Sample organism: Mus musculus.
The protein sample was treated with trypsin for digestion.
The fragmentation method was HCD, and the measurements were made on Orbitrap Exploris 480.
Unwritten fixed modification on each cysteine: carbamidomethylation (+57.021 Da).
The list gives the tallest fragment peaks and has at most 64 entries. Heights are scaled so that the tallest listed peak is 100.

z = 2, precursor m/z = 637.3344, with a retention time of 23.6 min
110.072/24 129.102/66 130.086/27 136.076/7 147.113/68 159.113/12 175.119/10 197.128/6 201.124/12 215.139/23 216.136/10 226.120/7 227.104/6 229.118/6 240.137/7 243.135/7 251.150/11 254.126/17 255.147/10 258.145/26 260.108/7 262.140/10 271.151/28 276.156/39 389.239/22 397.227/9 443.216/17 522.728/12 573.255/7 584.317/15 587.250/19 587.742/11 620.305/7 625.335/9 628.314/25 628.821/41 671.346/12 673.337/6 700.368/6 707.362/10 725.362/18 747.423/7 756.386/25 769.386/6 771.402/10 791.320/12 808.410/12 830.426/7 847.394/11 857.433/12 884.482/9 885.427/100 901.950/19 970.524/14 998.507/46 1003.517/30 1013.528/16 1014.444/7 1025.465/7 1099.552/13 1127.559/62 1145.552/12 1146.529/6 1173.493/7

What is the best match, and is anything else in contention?
NRPLSGMELEK
ID confidence: 0.99

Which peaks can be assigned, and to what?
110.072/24[?] 129.102/66[y1-18] 130.086/27[y1-17] 136.076/7[?] 147.113/68[y1] 159.113/12[?] 175.119/10[?] 197.128/6[?] 201.124/12[int(LS)] 215.139/23[int(EL-28)] 216.136/10[?] 226.120/7[?] 227.104/6[?] 229.118/6[?] 240.137/7[?] 243.135/7[int(EL)] 251.150/11[?] 254.126/17[b2-17] 255.147/10[?] 258.145/26[y2-18] 260.108/7[?] 262.140/10[?] 271.151/28[b2] 276.156/39[y2] 389.239/22[y3] 397.227/9[?] 443.216/17[b8^2] 522.728/12[?] 573.255/7[?] 584.317/15[?] 587.250/19[?] 587.742/11[?] 620.305/7[?] 625.335/9[b6] 628.314/25[?] 628.821/41[precursor-17^2] 671.346/12[?] 673.337/6[?] 700.368/6[?] 707.362/10[?] 725.362/18[?] 747.423/7[?] 756.386/25[b7] 769.386/6[?] 771.402/10[?] 791.320/12[?] 808.410/12[?] 830.426/7[?] 847.394/11[?] 857.433/12[a8] 884.482/9[?] 885.427/100[b8] 901.950/19[?] 970.524/14[?] 998.507/46[b9] 1003.517/30[y9] 1013.528/16[?] 1014.444/7[?] 1025.465/7[?] 1099.552/13[a10] 1127.559/62[b10] 1145.552/12[?] 1146.529/6[?] 1173.493/7[?]

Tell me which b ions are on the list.
b2, b6, b7, b8, b9 and b10.

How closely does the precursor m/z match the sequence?
Calc. m/z 637.3321, error +3.6 ppm.